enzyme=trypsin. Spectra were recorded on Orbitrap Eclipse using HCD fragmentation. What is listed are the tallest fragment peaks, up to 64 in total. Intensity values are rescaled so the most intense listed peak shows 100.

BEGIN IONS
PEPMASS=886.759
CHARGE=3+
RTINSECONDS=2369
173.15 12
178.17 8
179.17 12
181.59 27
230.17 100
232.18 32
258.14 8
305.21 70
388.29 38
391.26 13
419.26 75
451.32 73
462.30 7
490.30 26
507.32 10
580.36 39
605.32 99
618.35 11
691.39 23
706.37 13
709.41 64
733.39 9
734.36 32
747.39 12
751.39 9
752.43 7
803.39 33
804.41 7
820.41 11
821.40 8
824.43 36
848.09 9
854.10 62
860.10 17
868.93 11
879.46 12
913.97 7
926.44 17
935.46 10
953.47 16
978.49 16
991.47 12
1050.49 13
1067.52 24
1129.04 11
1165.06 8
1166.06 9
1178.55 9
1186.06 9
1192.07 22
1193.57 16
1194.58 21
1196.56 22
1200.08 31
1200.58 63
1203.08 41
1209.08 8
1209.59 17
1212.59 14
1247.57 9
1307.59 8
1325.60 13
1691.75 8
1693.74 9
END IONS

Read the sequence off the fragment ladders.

For the precursor at m/z 886.759 in charge state 3+, the neutral mass is 2657.255 Da.

y series, reading in from the C-terminus, initial value water plus a proton (19.018):
y1 451.32: +432.30 = K(+304.21)
y2 580.36: +129.04 = E
y3 709.41: +129.05 = E
y4 824.43: +115.02 = D
y5 953.47: +129.04 = E
y6 1067.52: +114.05 = N
y7 1196.56: +129.04 = E
y8 1325.60: +129.04 = E
Step from the final y ion to the whole peptide (MH+): 1332.66 = a gap, left open

b series, read from the N-terminus, beginning at a proton (1.007):
b1 419.26: +418.25 = N with the terminal +304.21
b2 490.30: +71.04 = A
b3 605.32: +115.02 = D
b4 734.36: +129.04 = E

Across the two ladders, b 734.36 to the complement of y 1325.60: 599.31 = a gap, left open

From these steps alone: (tmtpro)-NADE[gap 599.31]EENEDEEK(tmtpro).

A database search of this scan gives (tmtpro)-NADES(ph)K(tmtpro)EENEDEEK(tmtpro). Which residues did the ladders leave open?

S(ph)K(tmtpro) weighs 599.300, for the gap of 599.31.
Total: 2657.253 Da calculated, 2657.255 Da from the precursor.

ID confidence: 0.99
Peak annotations:
whole tag: 305.21
a1: 391.26
b1: 419.26
y1: 451.32
a2: 462.30
b2: 490.30
y2: 580.36
b3: 605.32
b6-H3PO4++: 618.35
y3-H2O: 691.39
a4: 706.37
y3: 709.41
b4: 734.36
b8-H3PO4++: 747.39
b5-H3PO4: 803.39
b9-H3PO4++: 804.41
y4: 824.43
prec-H3PO4+++: 854.10
b10-H3PO4++: 868.93
y9++: 879.46
y10-H3PO4++: 913.97
b11-H3PO4++: 926.44
y5-H2O: 935.46
y5: 953.47
y11-H3PO4++: 978.49
y6-NH3: 1050.49
y6: 1067.52
y7-H2O: 1178.55
y7: 1196.56
y8-H2O: 1307.59
y8: 1325.60